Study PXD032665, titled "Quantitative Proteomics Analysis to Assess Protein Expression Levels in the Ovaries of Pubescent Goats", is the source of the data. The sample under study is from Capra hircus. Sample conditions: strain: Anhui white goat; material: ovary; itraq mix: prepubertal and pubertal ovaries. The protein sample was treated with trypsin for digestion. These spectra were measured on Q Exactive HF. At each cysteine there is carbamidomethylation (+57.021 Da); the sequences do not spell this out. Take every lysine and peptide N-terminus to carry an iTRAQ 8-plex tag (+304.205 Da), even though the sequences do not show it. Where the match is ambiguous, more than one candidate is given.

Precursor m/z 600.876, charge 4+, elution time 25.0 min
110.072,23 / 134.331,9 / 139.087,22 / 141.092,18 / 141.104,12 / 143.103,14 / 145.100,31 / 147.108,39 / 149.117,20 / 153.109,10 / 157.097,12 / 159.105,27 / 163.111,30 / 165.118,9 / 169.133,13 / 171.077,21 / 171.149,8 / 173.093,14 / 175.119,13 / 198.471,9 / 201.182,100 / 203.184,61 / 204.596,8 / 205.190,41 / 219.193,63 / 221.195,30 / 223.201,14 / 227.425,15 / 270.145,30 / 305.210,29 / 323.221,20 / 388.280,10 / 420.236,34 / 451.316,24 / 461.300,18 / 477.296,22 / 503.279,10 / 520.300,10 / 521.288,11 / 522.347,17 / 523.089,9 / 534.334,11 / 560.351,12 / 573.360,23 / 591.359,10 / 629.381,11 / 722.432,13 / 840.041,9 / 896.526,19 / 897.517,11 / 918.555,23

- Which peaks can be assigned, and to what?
  451.316: y1; 522.347: y2; 722.432: y4; 918.555: y6; 420.236: b1; 521.288: b2; 477.296: b3^2+; 840.041: b7^2+; 560.351: b7^3+; 503.279: b2-18; 305.210: tag ion

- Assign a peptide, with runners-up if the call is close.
  DTKPKPVAEAK
Estimated confidence: secure, 99%

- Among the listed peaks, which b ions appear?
  b1, b2, b3 and b7.

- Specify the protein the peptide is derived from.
  Microtubule-associated protein (A0A8C2SFX4), residues 1825 to 1835; number of other genes with the same peptide: 9.

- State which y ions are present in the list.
  y1, y2, y4 and y6.